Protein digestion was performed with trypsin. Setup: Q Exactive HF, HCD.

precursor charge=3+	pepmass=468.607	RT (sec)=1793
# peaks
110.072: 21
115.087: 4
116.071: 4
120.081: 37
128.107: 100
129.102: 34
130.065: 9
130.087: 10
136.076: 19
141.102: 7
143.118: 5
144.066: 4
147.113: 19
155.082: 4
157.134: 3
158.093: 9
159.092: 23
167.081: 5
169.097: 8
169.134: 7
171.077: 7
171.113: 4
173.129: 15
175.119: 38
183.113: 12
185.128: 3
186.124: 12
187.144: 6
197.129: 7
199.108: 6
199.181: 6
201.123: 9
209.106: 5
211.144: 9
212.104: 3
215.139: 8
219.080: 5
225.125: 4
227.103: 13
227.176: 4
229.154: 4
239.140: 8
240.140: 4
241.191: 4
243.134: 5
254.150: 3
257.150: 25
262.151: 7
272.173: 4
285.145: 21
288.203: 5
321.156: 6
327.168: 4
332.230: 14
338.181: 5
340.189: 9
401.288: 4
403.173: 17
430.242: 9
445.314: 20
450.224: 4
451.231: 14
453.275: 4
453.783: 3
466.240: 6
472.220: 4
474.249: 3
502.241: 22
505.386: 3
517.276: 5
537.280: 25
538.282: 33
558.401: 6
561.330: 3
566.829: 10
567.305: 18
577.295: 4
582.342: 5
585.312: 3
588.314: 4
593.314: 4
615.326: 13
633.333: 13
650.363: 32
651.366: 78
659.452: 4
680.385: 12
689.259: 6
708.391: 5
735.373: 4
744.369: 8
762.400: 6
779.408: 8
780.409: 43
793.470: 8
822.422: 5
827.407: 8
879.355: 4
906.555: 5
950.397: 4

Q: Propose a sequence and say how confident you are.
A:
* ISAPELLLHSPAR	near certain

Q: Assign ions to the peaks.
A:
immonium H	110.072
y1-NH3	158.093
a2	173.129
y1	175.119
b2-H2O	183.113
b2	201.123
b3-H2O	254.150
y4	430.242
y8²⁺	453.783
y10²⁺	566.829
y5	567.305
y6	680.385
y7	793.470
y8	906.555